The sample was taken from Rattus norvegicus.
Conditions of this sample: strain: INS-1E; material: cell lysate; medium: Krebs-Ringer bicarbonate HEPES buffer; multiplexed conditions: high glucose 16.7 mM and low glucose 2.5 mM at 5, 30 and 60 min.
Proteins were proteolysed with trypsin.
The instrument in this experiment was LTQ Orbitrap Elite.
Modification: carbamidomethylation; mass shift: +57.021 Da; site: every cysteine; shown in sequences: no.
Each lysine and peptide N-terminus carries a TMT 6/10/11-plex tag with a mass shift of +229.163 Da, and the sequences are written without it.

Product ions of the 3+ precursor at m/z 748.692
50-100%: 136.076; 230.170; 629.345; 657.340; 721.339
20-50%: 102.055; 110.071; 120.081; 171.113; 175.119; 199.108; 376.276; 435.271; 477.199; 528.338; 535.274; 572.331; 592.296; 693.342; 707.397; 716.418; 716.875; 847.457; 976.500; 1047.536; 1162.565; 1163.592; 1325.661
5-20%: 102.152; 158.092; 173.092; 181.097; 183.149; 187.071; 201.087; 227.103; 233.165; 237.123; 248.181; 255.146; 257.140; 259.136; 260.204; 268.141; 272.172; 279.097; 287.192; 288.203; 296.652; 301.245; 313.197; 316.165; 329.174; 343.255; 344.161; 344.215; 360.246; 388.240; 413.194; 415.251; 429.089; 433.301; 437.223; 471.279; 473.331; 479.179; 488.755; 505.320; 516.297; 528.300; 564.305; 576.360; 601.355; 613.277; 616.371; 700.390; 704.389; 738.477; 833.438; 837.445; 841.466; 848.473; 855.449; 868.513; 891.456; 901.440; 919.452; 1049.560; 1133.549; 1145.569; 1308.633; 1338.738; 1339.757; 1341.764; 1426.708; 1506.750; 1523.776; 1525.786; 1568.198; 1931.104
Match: GTM(ox)GEPTYDAEFQHFLR (0.99)
Mods: oxidation on M3 | Chemical formula: C97[13C]4H147N24[15N]O31S | Calculated mass: 2243.0520 Da | Backbone bonds with an ion: 14 of 16 | Observed mass: 2243.054 Da
Peak annotations:
175.119: y1+ +R
288.203: y2+ +L
435.271: y3+ +F
572.331: y4+ +H
700.390: y5+ +Q
847.457: y6+ +F
976.500: y7+ +E
488.755: y7++
1047.536: y8+ +A
1162.565: y9+ +D
287.192: b1+ +G
388.240: b2+ +T
535.274: b3+ +M(ox)
592.296: b4+ +G
721.339: b5+ +E
158.092: y1-NH3+
471.279: b3-CH4SO+
528.300: b4-CH4SO+
657.340: b5-CH4SO+
360.246: a2+
564.305: a4+
693.342: a5+
413.194: FQH internal
477.199: PTYD internal
479.179: YDAE internal
102.055: Imm-E
110.071: Imm-H
120.081: Imm-F
136.076: Imm-Y
230.170: cleaved tag